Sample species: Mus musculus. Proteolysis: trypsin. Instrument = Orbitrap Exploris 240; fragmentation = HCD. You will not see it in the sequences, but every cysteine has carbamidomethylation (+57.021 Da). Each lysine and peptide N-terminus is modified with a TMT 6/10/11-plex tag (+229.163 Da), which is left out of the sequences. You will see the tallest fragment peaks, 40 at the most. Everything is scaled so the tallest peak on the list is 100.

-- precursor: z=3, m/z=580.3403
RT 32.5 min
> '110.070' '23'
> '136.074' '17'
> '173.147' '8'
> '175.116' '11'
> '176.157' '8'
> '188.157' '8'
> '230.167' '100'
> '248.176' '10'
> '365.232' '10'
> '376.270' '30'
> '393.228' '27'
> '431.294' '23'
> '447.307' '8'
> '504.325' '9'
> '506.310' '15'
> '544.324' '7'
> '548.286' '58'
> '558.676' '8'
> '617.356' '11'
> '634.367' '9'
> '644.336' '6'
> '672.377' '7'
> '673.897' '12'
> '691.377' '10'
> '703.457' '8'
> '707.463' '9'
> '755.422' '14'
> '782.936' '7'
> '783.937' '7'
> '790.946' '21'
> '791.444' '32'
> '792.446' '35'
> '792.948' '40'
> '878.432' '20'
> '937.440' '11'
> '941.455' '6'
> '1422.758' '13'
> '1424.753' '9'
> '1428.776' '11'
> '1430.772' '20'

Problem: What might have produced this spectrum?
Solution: YIQEN[+0.9840]KQK
Probability correct: 98%

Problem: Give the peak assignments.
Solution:
intact tag: 230.167
y1: 376.270
b1: 393.228
y3++: 431.294
b5: 878.432
imm(Y): 136.074
b2: 506.310
y7++: 673.897
y6++: 617.356
a1: 365.232
y2: 504.325
b3: 634.367
y5-H2O++: 544.324

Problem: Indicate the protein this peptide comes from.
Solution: Dual specificity calcium/calmodulin-dependent 3',5'-cyclic nucleotide phosphodiesterase 1B (Pde1b, Q01065), residues 487 to 494.